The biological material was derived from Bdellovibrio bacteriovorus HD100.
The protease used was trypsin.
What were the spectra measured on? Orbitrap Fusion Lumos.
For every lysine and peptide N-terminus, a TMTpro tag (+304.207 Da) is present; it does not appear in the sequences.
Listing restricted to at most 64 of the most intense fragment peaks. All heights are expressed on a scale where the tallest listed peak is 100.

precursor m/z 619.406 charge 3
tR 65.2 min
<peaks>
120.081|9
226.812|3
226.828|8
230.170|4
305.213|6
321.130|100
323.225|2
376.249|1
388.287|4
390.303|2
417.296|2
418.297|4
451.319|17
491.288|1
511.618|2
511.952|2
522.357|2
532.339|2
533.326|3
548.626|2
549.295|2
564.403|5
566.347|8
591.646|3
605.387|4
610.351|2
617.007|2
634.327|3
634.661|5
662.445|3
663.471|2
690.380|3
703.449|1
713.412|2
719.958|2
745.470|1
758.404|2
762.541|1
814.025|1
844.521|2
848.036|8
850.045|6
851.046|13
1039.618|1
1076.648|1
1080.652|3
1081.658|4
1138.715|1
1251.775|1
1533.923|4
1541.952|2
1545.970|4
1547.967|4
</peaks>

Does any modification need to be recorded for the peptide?
No modification to report.

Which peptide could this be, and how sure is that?
IDEKVVLK (almost certain, 99%)

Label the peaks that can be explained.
{"305.213": "intact tag", "390.303": "a1", "418.297": "b1", "451.319": "y1", "533.326": "b2", "564.403": "y2", "662.445": "y6^2+", "663.471": "y3", "703.449": "b7^2+", "719.958": "y7^2+", "762.541": "y4", "1076.648": "b4-H2O"}

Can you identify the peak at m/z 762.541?
That's y4 at m/z 762.541, in other words the last 4 residues (VVLK), charge 1+.